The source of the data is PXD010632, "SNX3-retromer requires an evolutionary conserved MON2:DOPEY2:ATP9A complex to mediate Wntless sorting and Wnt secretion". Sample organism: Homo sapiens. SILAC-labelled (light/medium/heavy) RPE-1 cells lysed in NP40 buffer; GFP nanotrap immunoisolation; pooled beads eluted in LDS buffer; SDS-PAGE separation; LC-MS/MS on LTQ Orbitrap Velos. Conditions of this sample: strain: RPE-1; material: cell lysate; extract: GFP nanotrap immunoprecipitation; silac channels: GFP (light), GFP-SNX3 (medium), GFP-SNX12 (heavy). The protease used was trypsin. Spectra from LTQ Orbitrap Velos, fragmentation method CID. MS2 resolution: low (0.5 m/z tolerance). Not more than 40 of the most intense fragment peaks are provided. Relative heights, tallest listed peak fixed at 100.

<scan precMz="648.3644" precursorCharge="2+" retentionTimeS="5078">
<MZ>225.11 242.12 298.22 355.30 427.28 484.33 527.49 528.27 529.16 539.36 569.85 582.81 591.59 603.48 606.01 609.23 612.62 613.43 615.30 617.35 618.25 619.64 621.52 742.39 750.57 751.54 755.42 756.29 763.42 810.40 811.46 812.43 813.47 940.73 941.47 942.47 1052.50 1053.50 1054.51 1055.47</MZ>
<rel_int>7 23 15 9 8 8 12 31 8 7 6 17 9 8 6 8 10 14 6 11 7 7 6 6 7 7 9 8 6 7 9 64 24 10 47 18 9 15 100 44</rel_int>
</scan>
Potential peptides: {"LQLEGQVTELR[+10.0083]": "99%"}
Chemical formula: C49[13C]6H96N12[15N]4O19; Calculated mass: 1294.7120 Da; Mass error: +1.7 ppm; Bond coverage: 7 of 10; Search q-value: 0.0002
Peaks accounted for:
ion	m/z
b2-NH3	225.11
b2	242.12
y2	298.22
b3	355.30
y3	427.28
b4	484.33
y4	528.27
y4 M+1	529.16
y10-H2O 2+	582.81
y5-H2O	609.23
y6	755.42
y7	812.43
y7 M+1	813.47
y8	941.47
y8 M+1	942.47
y9	1054.51
y9 M+1	1055.47